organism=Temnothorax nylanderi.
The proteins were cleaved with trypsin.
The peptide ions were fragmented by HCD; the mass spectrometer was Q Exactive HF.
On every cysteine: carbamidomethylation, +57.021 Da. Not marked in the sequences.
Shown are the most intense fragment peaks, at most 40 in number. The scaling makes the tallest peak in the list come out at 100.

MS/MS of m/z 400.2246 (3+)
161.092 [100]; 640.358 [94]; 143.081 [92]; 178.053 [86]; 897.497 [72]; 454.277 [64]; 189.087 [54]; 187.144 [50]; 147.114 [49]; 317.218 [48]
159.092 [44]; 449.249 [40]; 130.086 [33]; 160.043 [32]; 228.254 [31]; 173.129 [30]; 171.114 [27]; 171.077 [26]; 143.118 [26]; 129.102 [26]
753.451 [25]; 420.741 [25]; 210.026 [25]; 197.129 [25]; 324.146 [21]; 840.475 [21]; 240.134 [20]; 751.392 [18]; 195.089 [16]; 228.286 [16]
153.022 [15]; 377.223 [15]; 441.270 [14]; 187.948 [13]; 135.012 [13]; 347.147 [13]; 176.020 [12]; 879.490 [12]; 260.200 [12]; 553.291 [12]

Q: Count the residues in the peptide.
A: 11 amino acid residues.

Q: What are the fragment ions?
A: 147.114 [y1]; 260.200 [y2]; 317.218 [y3]; 454.277 [y4]; 640.358 [y5]; 753.451 [y6]; 377.223 [y6++]; 840.475 [y7]; 420.741 [y7++]; 897.497 [y8]; 449.249 [y8++]; 189.087 [b2]; 129.102 [y1-H2O]; 130.086 [y1-NH3]; 879.490 [y8-H2O]; 171.077 [b2-H2O]; 161.092 [a2]; 143.118 [int. LG-CO]; 171.114 [int. LG]; 195.089 [int. HG]; 324.146 [int. WH]; 159.092 [immonium W]

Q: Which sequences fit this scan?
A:
- STLGSIWHGLK: 99%

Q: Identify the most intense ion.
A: The identity of the m/z 161.092 peak is a2: the first 2 residues (ST), charge 1+, minus CO.

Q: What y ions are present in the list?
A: y1, y2, y3, y4, y5, y6, y7 and y8.

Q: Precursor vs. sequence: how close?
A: The expected m/z is 400.2241, making the error +1.1 ppm.